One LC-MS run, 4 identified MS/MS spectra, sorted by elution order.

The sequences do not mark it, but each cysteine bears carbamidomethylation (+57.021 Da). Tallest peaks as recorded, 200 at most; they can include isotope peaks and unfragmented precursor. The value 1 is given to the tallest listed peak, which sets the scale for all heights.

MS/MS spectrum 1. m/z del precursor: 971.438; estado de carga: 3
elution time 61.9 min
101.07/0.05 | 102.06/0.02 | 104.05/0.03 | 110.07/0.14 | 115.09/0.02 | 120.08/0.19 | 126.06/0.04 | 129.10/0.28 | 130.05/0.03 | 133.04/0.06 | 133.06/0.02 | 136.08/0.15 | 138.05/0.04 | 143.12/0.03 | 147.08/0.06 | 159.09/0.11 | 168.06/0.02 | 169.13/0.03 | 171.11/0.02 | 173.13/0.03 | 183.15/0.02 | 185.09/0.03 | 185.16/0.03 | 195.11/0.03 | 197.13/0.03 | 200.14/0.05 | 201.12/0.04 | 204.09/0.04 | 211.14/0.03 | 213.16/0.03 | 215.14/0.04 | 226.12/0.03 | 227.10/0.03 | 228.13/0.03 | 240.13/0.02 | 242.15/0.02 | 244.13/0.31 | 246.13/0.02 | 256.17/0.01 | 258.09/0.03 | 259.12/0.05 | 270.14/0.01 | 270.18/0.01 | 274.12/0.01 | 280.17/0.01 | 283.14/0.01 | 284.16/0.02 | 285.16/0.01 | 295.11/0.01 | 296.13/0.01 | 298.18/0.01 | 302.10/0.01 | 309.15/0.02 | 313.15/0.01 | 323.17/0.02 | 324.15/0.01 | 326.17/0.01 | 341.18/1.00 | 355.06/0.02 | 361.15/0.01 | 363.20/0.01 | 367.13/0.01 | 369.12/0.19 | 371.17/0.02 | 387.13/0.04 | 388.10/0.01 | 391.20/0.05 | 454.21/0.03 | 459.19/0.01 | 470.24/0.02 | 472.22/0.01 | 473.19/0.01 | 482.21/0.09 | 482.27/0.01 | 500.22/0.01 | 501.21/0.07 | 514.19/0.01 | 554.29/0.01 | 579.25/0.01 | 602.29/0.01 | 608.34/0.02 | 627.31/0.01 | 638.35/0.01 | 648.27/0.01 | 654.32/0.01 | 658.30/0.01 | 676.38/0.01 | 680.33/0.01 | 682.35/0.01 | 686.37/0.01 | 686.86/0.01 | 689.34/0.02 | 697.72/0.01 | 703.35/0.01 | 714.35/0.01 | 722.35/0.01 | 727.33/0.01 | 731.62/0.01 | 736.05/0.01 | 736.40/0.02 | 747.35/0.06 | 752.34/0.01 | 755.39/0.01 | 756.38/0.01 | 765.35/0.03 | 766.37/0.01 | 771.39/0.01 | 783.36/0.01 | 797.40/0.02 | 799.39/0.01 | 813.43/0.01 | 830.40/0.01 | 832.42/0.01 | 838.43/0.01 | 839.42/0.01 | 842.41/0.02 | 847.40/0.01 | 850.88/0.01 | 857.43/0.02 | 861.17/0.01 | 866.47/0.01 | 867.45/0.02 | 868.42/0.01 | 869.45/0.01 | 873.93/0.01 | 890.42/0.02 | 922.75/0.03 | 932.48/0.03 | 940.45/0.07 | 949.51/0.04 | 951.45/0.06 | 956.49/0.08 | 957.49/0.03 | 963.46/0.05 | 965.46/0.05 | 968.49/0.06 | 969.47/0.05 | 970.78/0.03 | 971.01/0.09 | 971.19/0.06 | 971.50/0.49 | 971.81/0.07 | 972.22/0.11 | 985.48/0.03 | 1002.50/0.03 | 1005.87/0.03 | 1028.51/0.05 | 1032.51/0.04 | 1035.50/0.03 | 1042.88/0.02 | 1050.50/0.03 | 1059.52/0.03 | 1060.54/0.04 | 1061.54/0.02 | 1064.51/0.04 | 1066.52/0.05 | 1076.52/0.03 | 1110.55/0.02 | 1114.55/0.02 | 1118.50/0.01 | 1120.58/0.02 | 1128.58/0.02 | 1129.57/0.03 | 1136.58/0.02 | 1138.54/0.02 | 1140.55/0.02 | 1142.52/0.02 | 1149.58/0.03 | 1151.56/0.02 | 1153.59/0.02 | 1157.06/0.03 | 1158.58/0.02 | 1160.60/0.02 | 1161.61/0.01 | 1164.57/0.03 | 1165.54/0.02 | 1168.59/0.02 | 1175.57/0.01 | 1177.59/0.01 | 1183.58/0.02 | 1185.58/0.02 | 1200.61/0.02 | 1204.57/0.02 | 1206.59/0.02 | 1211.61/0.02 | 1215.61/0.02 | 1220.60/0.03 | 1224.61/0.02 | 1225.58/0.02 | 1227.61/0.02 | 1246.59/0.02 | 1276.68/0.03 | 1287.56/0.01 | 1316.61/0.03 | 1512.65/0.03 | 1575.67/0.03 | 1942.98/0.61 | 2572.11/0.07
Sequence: EPCLPSVWPGPCRPVVCYEQCPPQ, probability 0.90
Chemical formula: C127H190N34O37S4
Monoisotopic mass: 2911.2914 Da
From protein: Small proline-rich protein 2A1 (Sprr2a1, Q9CQK8)
Protein's organism: Mus musculus
Observed mass: 2911.292 Da
Fragment annotation: immonium Q = 101.07; a1 = 102.06; y1-NH3 = 130.05; immonium C(cam) = 133.04; immonium Y = 136.08; y1 = 147.08; immonium W = 159.09; y2-H2O = 226.12; b2 = 227.10; y2 = 244.13; internal-PSV = 284.16; y3-H2O = 323.17; y3-NH3 = 324.15; y3 = 341.18; b3-H2O = 369.12; internal-PCL = 371.17; b3 = 387.13; internal-PSVW = 470.24; a4 = 472.22; b4-H2O = 482.21; b4 = 500.22; y4 = 501.21; b5-H2O = 579.25; internal-PCLPSV = 654.32; b7-H2O = 765.35; b7 = 783.36; b19²⁺ = 1142.52; b21 = 2572.11

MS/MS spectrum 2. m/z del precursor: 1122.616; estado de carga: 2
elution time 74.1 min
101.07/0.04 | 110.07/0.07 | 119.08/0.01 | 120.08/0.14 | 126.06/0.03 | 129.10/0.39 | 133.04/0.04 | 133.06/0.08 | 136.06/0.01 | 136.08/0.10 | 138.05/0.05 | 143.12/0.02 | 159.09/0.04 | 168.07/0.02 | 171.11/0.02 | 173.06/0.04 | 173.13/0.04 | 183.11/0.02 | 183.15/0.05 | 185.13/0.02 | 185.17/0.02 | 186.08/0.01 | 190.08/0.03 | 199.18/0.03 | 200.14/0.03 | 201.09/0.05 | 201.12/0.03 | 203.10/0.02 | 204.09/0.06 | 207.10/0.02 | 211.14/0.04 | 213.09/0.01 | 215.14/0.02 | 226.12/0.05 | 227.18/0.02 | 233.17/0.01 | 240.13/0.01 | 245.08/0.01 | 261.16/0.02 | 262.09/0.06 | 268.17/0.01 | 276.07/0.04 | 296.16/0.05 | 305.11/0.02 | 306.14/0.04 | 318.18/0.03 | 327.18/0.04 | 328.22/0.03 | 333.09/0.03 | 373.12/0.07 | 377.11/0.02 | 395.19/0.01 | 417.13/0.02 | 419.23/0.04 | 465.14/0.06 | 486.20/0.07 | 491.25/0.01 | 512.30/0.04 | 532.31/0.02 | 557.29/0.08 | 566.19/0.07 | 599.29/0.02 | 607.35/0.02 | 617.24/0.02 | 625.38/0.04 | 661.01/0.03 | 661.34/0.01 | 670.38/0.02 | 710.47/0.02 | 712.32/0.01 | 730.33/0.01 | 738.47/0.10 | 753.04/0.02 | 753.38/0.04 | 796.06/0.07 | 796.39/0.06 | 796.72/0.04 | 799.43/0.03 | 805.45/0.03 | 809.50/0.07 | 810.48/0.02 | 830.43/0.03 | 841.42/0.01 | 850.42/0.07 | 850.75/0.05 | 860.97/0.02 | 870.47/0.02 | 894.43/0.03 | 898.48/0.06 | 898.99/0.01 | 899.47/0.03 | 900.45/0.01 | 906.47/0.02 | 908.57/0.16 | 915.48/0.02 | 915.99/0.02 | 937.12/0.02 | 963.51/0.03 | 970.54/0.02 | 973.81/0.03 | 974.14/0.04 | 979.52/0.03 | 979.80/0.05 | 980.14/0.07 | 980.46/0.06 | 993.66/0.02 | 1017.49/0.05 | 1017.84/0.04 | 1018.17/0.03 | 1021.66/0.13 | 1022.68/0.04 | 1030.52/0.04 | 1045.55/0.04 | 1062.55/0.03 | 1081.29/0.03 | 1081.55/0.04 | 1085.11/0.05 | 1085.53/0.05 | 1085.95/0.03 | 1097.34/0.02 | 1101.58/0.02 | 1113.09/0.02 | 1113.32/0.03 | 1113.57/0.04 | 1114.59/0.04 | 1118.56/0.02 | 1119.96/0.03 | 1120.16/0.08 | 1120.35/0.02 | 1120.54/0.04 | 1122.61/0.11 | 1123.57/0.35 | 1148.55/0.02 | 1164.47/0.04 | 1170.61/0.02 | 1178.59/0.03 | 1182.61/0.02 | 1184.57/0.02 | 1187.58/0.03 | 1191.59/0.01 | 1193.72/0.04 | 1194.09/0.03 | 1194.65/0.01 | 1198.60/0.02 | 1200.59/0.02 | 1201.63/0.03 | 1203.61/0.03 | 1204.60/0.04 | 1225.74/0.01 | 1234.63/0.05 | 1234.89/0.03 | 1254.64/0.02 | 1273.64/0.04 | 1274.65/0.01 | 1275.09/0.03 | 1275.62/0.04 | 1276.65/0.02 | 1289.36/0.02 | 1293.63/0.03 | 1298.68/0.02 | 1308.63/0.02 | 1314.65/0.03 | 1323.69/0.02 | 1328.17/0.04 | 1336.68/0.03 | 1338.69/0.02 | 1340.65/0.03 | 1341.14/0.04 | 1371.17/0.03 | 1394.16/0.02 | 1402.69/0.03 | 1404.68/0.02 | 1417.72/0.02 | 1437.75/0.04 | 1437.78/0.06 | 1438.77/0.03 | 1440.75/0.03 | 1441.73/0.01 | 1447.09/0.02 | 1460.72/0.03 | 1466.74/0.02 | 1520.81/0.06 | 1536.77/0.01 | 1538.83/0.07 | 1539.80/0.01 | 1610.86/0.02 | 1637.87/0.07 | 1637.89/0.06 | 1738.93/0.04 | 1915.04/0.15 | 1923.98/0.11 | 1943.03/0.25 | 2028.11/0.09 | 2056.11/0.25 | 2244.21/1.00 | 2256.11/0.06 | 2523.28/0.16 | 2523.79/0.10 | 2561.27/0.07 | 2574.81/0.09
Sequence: (+42.01)-AGRGKLIAVIGDEDTVTGFLLG, probability 0.99
Chemical formula: C100H166N26O32
Monoisotopic mass: 2243.2161 Da
From protein: V-type proton ATPase subunit F (Atp6v1f, Q9D1K2)
Protein's organism: Mus musculus
Observed mass: 2243.217 Da
Fragment annotation: immonium F = 120.08; y2-H2O = 171.11; internal-TGF = 306.14; internal-GFL = 318.18; b3 = 327.18; internal-GDED = 417.13; internal-TGFL = 419.23; b5 = 512.30; y6 = 607.35; b6 = 625.38; a7 = 710.47; b7 = 738.47; b8 = 809.50; b17-H2O²⁺ = 860.97; b18²⁺ = 898.48; b9 = 908.57; b19-NH3²⁺ = 963.51; a10 = 993.66; b10 = 1021.66; b21²⁺ = 1085.11; y11-H2O = 1148.55; b12 = 1193.72; y13 = 1336.68; y14-H2O = 1417.72; b14 = 1437.78; b14+i = 1438.77; b15-H2O = 1520.81; b15 = 1538.83; b16 = 1637.89; b17 = 1738.93; a19 = 1915.04; b19 = 1943.03; b20 = 2056.11

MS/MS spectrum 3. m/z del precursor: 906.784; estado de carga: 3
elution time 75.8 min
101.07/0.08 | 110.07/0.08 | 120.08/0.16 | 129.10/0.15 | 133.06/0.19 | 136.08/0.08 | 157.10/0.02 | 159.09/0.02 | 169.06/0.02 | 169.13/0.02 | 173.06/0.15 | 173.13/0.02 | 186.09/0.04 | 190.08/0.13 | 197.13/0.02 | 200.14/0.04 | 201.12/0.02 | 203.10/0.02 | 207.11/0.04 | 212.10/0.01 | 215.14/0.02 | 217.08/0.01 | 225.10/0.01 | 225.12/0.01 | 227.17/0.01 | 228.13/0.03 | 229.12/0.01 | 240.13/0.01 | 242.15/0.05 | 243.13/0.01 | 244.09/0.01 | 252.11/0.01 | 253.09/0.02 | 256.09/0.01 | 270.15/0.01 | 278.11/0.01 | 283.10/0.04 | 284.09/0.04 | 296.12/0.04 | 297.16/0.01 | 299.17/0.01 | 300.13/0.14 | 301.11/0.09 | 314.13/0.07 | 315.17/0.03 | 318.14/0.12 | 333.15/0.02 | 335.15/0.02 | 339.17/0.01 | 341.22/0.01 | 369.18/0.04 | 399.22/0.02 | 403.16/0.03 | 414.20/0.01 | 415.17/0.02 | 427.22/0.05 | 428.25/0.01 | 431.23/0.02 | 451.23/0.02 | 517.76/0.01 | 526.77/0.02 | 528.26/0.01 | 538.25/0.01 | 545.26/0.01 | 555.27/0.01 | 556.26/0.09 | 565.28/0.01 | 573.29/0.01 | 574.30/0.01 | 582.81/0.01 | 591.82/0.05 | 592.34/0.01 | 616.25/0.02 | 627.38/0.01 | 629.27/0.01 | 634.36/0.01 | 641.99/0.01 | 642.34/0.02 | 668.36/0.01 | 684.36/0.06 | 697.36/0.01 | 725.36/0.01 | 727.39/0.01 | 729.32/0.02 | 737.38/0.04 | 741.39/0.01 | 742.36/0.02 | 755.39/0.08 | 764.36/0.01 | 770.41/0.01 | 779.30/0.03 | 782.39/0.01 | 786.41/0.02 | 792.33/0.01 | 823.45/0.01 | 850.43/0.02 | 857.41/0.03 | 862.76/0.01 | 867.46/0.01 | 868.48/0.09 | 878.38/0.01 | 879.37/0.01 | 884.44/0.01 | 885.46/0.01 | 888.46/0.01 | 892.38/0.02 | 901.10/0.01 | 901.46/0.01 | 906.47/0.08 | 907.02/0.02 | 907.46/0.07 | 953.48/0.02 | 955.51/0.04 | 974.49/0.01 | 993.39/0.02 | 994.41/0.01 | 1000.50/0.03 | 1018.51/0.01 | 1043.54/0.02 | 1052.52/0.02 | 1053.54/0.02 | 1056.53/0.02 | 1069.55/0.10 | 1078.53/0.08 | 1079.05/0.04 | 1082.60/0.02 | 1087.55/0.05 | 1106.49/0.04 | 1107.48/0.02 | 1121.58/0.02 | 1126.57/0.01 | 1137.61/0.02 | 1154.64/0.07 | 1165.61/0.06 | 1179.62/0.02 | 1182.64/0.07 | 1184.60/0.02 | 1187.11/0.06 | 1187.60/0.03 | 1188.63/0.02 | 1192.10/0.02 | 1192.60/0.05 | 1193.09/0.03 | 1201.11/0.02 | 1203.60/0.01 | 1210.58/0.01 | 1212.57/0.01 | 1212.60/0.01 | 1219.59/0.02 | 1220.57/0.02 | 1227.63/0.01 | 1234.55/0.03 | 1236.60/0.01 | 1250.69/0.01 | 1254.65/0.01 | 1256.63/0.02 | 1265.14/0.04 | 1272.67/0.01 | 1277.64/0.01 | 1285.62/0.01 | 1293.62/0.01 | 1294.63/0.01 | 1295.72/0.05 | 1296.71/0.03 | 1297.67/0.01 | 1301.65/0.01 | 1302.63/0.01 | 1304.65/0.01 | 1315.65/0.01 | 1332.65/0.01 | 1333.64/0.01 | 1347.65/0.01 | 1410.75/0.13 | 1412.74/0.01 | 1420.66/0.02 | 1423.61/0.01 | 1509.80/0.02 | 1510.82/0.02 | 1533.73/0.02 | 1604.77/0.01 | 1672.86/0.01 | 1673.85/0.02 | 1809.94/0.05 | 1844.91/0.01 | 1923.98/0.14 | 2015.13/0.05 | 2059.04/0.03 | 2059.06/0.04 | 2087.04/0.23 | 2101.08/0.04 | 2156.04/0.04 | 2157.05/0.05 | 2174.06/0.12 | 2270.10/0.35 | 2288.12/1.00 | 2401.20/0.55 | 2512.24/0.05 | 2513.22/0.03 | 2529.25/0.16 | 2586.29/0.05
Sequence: PSELEKALSNLIDVYHNYSNIQGN, probability 0.99
Chemical formula: C119H184N32O41
Monoisotopic mass: 2717.3297 Da
From protein: Protein S100-A8 (S100a8, P27005)
Protein's organism: Mus musculus
Observed mass: 2717.330 Da
Fragment annotation: immonium H = 110.07; y1 = 133.06; immonium Y = 136.08; a2 = 157.10; y2-NH3 = 173.06; internal-LS-CO = 173.13; internal-QG = 186.09; y2 = 190.08; internal-KA = 200.14; internal-LS = 201.12; internal-EL-CO = 215.14; internal-SE = 217.08; internal-EL-H2O = 225.12; internal-LI = 227.17; internal-NL = 228.13; internal-ID = 229.12; internal-IQ = 242.15; internal-EL = 243.13; internal-HN = 252.11; internal-NY = 278.11; b3-H2O = 296.12; internal-LSN-H2O = 297.16; internal-IQG = 299.17; y3-H2O = 300.13; y3-NH3 = 301.11; b3 = 314.13; internal-LSN = 315.17; y3 = 318.14; internal-NLI = 341.22; a4 = 399.22; y4-NH3 = 414.20; internal-YHN = 415.17; b4 = 427.22; internal-LSNL = 428.25; y4 = 431.23; b10-NH3²⁺ = 526.77; b5-H2O = 538.25; y5 = 545.26; b5 = 556.26; b11-H2O²⁺ = 582.81; b11²⁺ = 591.82; b6 = 684.36; b13-NH3²⁺ = 697.36; b7-H2O = 737.38; b7 = 755.39; b8 = 868.48; y8-NH3 = 892.38; precursor-NH3³⁺ = 901.10; b17-H2O²⁺ = 953.48; b9 = 955.51; b10-NH3 = 1052.52; b10 = 1069.55; b19-H2O²⁺ = 1078.53; b19²⁺ = 1087.55; a11 = 1154.64; b11-NH3 = 1165.61; b11 = 1182.64; b21-H2O²⁺ = 1192.10; b21²⁺ = 1201.11; b22-NH3²⁺ = 1256.63; b22²⁺ = 1265.14; b12 = 1295.72; b12+i = 1296.71; y23-NH3²⁺ = 1302.63; b13 = 1410.75; b16 = 1809.94; b17 = 1923.98; a18 = 2059.04; b18 = 2087.04; b19 = 2174.06; b20-H2O = 2270.10; b20 = 2288.12; b21 = 2401.20; b22-NH3 = 2512.24; b22-NH3+i = 2513.22; b22 = 2529.25; b23 = 2586.29

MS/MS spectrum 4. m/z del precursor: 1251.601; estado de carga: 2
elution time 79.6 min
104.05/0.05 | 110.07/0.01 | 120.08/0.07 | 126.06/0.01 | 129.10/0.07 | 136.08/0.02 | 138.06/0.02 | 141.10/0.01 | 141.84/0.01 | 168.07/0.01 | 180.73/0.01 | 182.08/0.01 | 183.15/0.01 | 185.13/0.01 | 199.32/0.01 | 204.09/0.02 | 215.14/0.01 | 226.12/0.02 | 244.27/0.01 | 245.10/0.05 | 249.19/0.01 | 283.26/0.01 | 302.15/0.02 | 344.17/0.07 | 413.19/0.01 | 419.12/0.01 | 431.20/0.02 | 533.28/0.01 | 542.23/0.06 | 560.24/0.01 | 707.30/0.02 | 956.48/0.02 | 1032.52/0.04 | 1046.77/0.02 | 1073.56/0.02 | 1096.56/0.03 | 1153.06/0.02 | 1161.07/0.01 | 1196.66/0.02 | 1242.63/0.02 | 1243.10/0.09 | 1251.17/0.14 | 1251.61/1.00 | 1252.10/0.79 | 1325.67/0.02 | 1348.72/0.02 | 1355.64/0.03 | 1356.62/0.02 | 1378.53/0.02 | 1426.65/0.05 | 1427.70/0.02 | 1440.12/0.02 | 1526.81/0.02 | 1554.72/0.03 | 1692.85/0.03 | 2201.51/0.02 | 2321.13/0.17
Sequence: (+42.01)-AMVSEFLKQARFLENQEQEY, probability 0.99
Chemical formula: C111H168N28O36S
Monoisotopic mass: 2501.1897 Da
From protein: Annexin A1 (Anxa1, P10107)
Protein's organism: Mus musculus
Observed mass: 2501.187 Da
Fragment annotation: immonium M = 104.05; immonium F = 120.08; immonium Y = 136.08; y1 = 182.08; b2 = 245.10; b3 = 344.17; b4-H2O = 413.19; b4 = 431.20; b5-H2O = 542.23; b5 = 560.24; b6 = 707.30; b17²⁺ = 1032.52; b18²⁺ = 1096.56; b19²⁺ = 1161.07; precursor-NH3²⁺ = 1243.10; precursor²⁺ = 1251.61; y10 = 1355.64; y11 = 1426.65; y12 = 1554.72; b19 = 2321.13

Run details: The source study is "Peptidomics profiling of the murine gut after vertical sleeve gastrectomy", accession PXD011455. The sample was taken from Mus musculus. Sample details: extract: 80% acetonitrile supernatant, HLB solid phase extraction, reduced and alkylated peptides. These are peptides measured without any protease digest. The instrument was Q Exactive.